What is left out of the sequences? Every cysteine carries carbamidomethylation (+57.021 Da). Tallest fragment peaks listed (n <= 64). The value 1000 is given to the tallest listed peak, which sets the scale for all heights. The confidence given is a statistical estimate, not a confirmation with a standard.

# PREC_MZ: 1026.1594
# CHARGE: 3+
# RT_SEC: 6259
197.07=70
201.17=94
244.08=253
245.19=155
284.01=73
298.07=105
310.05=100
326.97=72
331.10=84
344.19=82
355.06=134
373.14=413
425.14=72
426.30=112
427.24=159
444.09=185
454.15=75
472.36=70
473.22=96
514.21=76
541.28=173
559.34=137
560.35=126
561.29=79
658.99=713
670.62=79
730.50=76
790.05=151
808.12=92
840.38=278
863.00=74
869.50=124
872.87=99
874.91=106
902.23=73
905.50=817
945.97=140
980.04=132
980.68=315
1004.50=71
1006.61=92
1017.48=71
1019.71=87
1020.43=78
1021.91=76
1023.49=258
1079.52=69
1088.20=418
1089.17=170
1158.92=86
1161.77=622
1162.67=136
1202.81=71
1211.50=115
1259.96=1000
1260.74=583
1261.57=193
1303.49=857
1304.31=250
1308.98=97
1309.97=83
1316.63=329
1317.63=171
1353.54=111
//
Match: AGDEVSPVFESPLGLFDPEAMGREIEER
Conf.: 0.90
Elemental formula: C134H206N34O47S; Error: +2.2 ppm; Bond coverage: 13 of 27; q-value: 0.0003; Source protein: PrkA family serine protein kinase (BK022_07615, A0A1S1P685); Precursor neutral mass: 3075.456 Da
Annotation: 1019.71 y(8), 1316.63 y(11), 658.99 y(11)^2, 790.05 y(13)^2, 874.91 y(15)^2, 980.04 y(17)^2, 1023.49 y(18)^2, 1088.20 y(19)^2, 1161.77 y(20)^2, 1211.50 y(21)^2, 808.12 y(21)^3, 1259.96 y(22)^2, 840.38 y(22)^3, 1303.49 y(23)^2, 244.08 b(3), 373.14 b(4), 472.36 b(5), 559.34 b(6), 355.06 b(4)-18, 454.15 b(5)-18, 541.28 b(6)-18, 1317.63 y(11)+i

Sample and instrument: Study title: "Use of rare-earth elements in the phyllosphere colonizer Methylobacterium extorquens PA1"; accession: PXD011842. Material from Methylorubrum extorquens PA1 was analysed. The sample: strain: PA1; material: bacterial cells. The digest was prepared with trypsin. Instrument: Orbitrap Fusion (fragmentation by HCD). Fragment tolerance: 0.5 m/z.